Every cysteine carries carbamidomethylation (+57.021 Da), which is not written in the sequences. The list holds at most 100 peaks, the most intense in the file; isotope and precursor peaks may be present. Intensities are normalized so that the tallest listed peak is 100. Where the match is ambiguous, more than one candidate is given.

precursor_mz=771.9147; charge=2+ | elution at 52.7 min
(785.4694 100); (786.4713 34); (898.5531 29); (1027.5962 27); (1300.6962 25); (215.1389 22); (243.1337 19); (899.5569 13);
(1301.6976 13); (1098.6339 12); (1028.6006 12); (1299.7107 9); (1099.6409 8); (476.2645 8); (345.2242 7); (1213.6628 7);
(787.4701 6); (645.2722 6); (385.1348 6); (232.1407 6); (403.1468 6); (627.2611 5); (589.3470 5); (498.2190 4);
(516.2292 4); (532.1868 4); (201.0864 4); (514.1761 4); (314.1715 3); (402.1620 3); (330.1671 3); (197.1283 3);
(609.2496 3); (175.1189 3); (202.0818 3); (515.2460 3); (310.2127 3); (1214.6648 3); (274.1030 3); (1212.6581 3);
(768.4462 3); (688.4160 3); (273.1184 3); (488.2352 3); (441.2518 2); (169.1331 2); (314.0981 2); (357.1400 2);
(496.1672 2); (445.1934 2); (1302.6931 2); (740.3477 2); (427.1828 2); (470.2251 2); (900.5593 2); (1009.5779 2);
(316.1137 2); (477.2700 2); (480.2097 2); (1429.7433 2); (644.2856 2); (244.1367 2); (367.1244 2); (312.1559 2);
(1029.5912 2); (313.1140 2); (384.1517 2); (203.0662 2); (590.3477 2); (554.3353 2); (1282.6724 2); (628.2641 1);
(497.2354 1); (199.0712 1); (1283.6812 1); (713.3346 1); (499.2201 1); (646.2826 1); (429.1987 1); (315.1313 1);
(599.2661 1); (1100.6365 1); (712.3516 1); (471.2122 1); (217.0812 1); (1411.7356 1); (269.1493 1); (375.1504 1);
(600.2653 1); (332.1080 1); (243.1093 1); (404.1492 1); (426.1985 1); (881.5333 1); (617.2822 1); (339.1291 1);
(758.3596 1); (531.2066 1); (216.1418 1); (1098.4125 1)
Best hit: IESN(+0.98)AELPVLMLGR
Confidence: 0.99
Next best: none
Modified residues: deamidation on N4
Chemical formula: C67H115N17O22S
Calculated monoisotopic mass: 1541.8123 Da
Share of listed intensity explained: 87%
Taxon: Homo sapiens
Stretches of unproven order: none
Labelled peaks: 169.1331: internal-PV-CO; 175.1189: y(1); 197.1283: internal-PV; 199.0712: internal-ES-H2O; 201.0864: internal-AE; 203.0662: internal-SN(+0.98); 215.1389: a(2); 216.1418: a(2) isotope; 217.0812: internal-ES; 232.1407: y(2); 243.1337: b(2); 244.1367: b(2) isotope; 274.1030: internal-SN(+0.98)A; 310.2127: internal-LPV; 312.1559: b(3)-H2O; 314.0981: internal-ESN(+0.98)-H2O; 314.1715: internal-AEL; 316.1137: internal-N(+0.98)AE; 330.1671: b(3); 332.1080: internal-ESN(+0.98); 345.2242: y(3); 403.1468: internal-ESN(+0.98)A; 404.1492: internal-ESN(+0.98)A isotope; 427.1828: b(4)-H2O; 429.1987: internal-N(+0.98)AEL; 441.2518: internal-PVLM; 445.1934: b(4); 476.2645: y(4); 477.2700: y(4) isotope; 488.2352: a(5); 498.2190: b(5)-H2O; 499.2201: b(5)-H2O isotope; 516.2292: b(5); 554.3353: internal-PVLML; 589.3470: y(5); 590.3477: y(5) isotope; 627.2611: b(6)-H2O; 628.2641: b(6)-H2O isotope; 645.2722: b(6); 688.4160: y(6); 740.3477: b(7)-H2O; 758.3596: b(7); 768.4462: y(7)-NH3; 785.4694: y(7); 786.4713: y(7) isotope; 787.4701: y(7) 2nd isotope; 881.5333: y(8)-NH3; 898.5531: y(8); 899.5569: y(8) isotope; 900.5593: y(8) 2nd isotope; 1009.5779: y(9)-H2O; 1027.5962: y(9); 1028.6006: y(9) isotope; 1098.6339: y(10); 1099.6409: y(10) isotope; 1100.6365: y(10) 2nd isotope; 1213.6628: y(11); 1214.6648: y(11) isotope; 1282.6724: y(12)-H2O; 1283.6812: y(12)-H2O isotope; 1300.6962: y(12); 1301.6976: y(12) isotope; 1302.6931: y(12) 2nd isotope; 1411.7356: y(13)-H2O; 1429.7433: y(13)

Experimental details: Organism: Homo sapiens. The protease used was trypsin. Fragmented using HCD.